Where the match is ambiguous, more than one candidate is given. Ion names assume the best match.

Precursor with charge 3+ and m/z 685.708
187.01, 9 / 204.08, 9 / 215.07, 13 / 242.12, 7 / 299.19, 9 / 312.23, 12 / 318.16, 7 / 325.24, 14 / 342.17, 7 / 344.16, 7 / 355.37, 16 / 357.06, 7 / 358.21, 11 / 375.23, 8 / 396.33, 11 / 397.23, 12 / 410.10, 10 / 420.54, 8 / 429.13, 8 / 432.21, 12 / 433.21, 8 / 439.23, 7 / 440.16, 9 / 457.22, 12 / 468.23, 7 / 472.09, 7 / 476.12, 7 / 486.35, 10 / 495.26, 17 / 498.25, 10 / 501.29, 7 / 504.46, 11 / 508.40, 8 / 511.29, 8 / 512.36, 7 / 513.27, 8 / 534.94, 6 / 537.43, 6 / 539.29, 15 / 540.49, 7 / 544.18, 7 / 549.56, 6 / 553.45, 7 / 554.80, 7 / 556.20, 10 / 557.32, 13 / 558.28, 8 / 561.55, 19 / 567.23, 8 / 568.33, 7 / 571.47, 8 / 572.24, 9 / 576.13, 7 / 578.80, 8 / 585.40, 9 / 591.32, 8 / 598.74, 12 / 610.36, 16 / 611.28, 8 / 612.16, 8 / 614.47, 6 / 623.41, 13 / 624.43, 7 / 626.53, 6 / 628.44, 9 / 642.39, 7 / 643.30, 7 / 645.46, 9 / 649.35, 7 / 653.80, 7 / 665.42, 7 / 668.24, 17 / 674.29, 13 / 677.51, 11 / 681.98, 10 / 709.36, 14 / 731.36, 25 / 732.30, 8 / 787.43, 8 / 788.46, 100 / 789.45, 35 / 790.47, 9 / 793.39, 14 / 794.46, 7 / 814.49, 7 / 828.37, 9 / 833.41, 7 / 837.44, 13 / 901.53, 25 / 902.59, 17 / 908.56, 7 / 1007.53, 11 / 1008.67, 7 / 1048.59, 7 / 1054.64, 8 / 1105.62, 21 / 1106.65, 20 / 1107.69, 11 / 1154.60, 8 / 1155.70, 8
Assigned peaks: 204.08 is y2, 215.07 is b2, 312.23 is b3, 432.21 is y4, 495.26 is b10-18^2, 504.46 is b10^2, 511.29 is a5, 539.29 is b5, 553.45 is y11^2, 610.36 is b6, 611.28 is b6 iso1, 674.29 is y6, 709.36 is b7, 731.36 is y7, 732.30 is y7 iso1, 788.46 is y8, 789.45 is y8 iso1, 837.44 is b8, 901.53 is y9, 902.59 is y9 iso1, 1007.53 is b10, 1008.67 is b10 iso1, 1048.59 is y10, 1105.62 is y11, 1154.60 is b11
Proposed peptide: VDPVQAVQLGFIGGIEEVGK
Confidence in the match: 0.99
Formula: C93H151N23O29; Bond coverage: 14 of 19; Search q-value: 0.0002; Measured neutral mass: 2054.102 Da; Order not fixed by the main ion series: V1-D2, V4-Q5, I15-E16, E17-V18, G19-K20

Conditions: Recorded for this sample: organism: enrichment culture (Acetobacterium wieringae and Comamonas sp.); material: cells; medium: H2/bicarbonate minimal medium; treatment: isoprene; time: 10 days. Cleaved with trypsin. Recorded with HCD fragmentation (instrument: Orbitrap Fusion Lumos). Expect fragment mass errors of up to 0.5 m/z.